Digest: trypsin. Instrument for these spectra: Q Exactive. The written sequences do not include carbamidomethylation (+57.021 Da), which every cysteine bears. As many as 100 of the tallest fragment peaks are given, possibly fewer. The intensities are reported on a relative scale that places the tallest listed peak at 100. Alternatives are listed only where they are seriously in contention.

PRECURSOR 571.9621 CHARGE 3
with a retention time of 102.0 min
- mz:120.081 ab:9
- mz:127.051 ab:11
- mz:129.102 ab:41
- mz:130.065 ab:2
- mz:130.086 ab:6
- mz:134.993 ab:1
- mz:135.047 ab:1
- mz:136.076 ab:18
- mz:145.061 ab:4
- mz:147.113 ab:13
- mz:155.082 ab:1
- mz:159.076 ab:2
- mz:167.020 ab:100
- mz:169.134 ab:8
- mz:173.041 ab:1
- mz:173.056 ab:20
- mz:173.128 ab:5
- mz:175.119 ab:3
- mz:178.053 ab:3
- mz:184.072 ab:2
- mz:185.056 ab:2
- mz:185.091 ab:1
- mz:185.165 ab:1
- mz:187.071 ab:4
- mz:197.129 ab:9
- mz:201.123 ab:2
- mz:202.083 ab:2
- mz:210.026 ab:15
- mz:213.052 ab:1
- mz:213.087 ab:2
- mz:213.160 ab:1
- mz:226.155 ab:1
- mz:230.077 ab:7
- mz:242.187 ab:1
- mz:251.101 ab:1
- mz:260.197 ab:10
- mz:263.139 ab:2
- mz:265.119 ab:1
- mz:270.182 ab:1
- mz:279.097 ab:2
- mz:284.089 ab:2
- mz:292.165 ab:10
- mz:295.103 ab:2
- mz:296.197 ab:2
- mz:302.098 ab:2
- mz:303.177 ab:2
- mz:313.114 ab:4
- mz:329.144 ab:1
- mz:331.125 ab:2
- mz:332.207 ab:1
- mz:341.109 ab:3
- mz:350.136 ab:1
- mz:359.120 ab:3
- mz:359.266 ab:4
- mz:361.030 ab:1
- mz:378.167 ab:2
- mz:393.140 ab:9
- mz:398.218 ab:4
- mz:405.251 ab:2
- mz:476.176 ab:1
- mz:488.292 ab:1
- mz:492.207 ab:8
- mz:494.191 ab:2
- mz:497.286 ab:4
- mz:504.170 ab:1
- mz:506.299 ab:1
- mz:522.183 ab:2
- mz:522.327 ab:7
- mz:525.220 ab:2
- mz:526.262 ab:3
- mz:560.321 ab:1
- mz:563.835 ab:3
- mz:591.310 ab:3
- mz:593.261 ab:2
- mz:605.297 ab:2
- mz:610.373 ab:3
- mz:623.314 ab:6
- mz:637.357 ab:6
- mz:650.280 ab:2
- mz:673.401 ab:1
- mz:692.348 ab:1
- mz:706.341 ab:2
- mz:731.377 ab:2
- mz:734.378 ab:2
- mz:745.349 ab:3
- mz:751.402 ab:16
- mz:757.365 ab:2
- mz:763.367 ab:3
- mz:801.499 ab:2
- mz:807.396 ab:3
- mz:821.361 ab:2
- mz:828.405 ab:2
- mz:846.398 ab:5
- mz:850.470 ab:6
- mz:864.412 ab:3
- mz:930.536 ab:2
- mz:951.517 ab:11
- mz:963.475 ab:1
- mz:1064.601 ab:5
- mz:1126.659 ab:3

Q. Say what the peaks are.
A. 147.113 = y1, 260.197 = y2, 359.266 = y3, 522.327 = y4, 637.357 = y5, 751.402 = y6, 850.470 = y7, 951.517 = y8, 1064.601 = y9, 173.056 = b2, 230.077 = b3, 359.120 = b4, 522.183 = b5, 650.280 = b6, 763.367 = b7, 864.412 = b8, 963.475 = b9, 129.102 = y1-H2O, 130.086 = y1-NH3, 242.187 = y2-H2O, 734.378 = y6-NH3, 213.052 = b3-NH3, 341.109 = b4-H2O, 504.170 = b5-H2O, 745.349 = b7-H2O, 846.398 = b8-H2O, 145.061 = a2, 202.083 = a3, 331.125 = a4, 494.191 = a5, 284.089 = int. N[Deamidated]GE-H2O, 302.098 = int. N[Deamidated]GE, 329.144 = int. VND, 350.136 = int. GEY, 378.167 = int. DYV, 393.140 = int. NDY, 405.251 = int. YKI, 492.207 = int. VNDY, 506.299 = int. YKIT, 136.076 = imm(Y)

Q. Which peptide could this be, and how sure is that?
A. GN[Deamidated]GEYKITVNDYVIK 95%